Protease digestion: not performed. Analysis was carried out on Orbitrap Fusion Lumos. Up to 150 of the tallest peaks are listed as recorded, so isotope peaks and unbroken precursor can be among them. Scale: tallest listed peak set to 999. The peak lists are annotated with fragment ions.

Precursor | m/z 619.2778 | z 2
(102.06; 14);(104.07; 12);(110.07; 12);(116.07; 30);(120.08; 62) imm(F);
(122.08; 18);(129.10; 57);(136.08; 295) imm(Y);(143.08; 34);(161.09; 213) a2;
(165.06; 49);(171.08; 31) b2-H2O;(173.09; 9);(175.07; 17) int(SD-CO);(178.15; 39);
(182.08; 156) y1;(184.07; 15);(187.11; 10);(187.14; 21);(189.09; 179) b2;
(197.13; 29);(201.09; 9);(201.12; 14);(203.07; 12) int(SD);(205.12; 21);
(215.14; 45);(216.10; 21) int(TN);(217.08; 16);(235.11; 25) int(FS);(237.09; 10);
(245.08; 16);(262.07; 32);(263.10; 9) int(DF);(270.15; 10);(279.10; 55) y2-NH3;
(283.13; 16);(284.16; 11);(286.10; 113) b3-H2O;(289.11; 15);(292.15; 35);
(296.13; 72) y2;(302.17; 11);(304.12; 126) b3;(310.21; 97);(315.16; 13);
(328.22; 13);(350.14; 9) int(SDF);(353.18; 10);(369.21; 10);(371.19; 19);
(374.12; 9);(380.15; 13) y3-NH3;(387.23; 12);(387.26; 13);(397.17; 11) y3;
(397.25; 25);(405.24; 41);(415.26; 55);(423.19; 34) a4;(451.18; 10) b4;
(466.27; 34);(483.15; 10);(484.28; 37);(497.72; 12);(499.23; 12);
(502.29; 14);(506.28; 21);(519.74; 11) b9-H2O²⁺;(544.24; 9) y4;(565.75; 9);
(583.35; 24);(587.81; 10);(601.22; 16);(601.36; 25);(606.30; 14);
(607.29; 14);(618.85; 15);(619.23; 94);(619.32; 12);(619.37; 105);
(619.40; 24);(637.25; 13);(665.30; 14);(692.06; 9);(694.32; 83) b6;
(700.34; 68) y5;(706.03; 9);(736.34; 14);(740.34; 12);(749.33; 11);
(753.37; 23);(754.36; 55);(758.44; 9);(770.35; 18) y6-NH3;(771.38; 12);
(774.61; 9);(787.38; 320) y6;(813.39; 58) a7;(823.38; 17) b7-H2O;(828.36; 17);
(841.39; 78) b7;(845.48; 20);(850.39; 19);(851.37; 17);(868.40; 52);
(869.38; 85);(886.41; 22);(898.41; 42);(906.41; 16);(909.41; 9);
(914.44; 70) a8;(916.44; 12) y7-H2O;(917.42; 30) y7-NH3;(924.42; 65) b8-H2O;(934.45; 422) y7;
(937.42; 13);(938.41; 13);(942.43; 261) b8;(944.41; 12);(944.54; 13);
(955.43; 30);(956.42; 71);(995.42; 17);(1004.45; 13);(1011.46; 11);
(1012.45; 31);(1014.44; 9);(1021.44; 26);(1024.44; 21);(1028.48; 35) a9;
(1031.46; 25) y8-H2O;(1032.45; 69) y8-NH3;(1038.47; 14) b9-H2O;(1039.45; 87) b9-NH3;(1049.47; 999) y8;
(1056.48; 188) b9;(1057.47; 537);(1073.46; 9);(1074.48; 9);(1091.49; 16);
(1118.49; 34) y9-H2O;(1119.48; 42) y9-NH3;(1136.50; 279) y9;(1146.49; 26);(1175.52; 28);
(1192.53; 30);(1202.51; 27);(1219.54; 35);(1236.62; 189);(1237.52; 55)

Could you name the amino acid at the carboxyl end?
Y (tyrosine).

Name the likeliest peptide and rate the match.
TSDFSRFTNY
Assignment confidence: near certain

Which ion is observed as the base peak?
mz=1049.47; ion=y8; description=the last 8 residues (DFSRFTNY), charge 1+

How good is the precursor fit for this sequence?
We calculate m/z 619.2778, so the error is -0.1 ppm.

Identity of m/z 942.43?
The ion b8 accounts for m/z 942.43: the first 8 residues (TSDFSRFT), charge 1+.

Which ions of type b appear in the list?
b2, b3, b4, b6, b7, b8 and b9.